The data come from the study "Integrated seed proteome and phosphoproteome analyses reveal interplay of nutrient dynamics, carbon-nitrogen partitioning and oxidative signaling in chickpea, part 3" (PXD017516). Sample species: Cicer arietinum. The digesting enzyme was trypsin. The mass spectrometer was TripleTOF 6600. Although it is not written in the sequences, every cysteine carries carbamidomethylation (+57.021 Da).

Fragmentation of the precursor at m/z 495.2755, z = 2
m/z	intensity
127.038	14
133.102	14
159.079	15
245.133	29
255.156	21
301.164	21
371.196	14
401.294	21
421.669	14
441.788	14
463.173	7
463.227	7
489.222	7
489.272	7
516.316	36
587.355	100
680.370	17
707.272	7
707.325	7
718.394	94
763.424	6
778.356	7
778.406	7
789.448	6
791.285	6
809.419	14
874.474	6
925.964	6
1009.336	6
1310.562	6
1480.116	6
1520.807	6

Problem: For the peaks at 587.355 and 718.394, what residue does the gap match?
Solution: Gap of 131.039 observed, consistent with residue mass 131.040 for methionine (M).

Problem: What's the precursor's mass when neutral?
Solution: 988.536 Da, calculated as (m/z − 1.00728) × 2.

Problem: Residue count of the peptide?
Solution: The peptide is 9 residues long.

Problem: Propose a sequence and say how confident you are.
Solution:
1. GTLMADLLR [0.99]

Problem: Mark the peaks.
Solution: 587.355 is y_5; 718.394 is y_6; 516.316 is y_4; 245.133 is internal LM; 401.294 is y_3; 159.079 is b_2